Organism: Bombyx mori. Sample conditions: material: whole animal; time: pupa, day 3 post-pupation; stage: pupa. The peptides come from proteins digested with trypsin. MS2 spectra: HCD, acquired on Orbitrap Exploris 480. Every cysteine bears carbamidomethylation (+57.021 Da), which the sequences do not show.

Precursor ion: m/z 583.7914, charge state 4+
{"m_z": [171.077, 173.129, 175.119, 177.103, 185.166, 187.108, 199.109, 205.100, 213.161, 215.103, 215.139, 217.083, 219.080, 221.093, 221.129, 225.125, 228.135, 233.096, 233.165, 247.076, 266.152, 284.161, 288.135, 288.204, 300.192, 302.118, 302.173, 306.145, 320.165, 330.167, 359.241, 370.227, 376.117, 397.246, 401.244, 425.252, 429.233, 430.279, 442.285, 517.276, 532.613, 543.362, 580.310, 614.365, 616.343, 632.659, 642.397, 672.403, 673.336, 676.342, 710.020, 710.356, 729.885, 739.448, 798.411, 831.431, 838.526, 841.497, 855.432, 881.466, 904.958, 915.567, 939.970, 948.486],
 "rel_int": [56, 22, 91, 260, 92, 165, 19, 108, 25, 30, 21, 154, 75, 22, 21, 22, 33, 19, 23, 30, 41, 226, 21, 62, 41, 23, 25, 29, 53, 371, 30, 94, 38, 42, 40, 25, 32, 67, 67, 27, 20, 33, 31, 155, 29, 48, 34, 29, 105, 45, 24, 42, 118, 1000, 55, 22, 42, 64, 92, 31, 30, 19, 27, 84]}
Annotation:
175.119 y1 +R
288.204 y2 +L
359.241 y3 +A
430.279 y4 +A
543.362 y5 +L
672.403 y6 +E
580.310 y10++
673.336 y12++ +AD
729.885 y13++ +L
798.411 y14++ +H
532.613 y14+++
855.432 y15++ +N
904.958 y16++ +V
948.486 y17++ +S
632.659 y17+++
676.342 y18+++ +M
710.020 y19+++ +T
205.100 b2 +GF
306.145 b3 +T
939.970 y17-NH3++
288.135 b3-H2O
177.103 a2
710.356 y19+++ isotope
Proposed peptide: GFTMSVNHLADRTDDELAALR (confident, 99%)
Modified residues: none; Monoisotopic mass: 2331.1277 Da; Explained intensity: 30%; Backbone bonds with an ion: 15 of 20; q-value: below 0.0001; Neutral mass: 2331.136 Da; Residues the ladder does not order: G1-F2, A10-D11, R12-D15
Probable second peptide in the scan: TDLVPTVPLGR (2+), giving b2 217.083, b3 330.167, b4 429.233, y6 642.397, y7 739.448